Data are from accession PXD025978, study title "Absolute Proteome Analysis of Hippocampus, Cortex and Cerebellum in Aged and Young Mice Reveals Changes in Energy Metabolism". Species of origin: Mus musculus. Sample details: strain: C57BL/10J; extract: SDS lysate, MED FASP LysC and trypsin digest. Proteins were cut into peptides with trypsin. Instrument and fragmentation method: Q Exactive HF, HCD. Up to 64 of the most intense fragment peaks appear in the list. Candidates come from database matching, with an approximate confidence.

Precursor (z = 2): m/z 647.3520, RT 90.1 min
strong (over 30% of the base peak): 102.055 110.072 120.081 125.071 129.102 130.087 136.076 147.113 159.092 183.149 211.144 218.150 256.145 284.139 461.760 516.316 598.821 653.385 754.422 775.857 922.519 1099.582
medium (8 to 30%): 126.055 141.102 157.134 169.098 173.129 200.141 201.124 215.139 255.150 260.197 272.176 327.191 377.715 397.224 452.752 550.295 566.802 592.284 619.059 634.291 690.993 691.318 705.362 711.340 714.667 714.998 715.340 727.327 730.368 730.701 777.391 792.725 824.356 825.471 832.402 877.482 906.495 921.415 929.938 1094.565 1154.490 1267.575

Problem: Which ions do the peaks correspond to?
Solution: 129.102 y1-H2O+ | 130.087 y1-NH3+ | 147.113 y1+ | 159.092 immonium W | 260.197 y2+ | 550.295 y9++ | 592.284 b5+ | 598.821 y10++ | 921.415 b8+ | 1099.582 y9+

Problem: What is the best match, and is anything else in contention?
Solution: {"PPPWNDVDILK": "90%"}

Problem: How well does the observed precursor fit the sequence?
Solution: Using the theoretical m/z of 647.3455, one obtains an error of +10.0 ppm.

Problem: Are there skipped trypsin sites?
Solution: No.

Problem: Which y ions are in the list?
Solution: y1, y2, y9 and y10.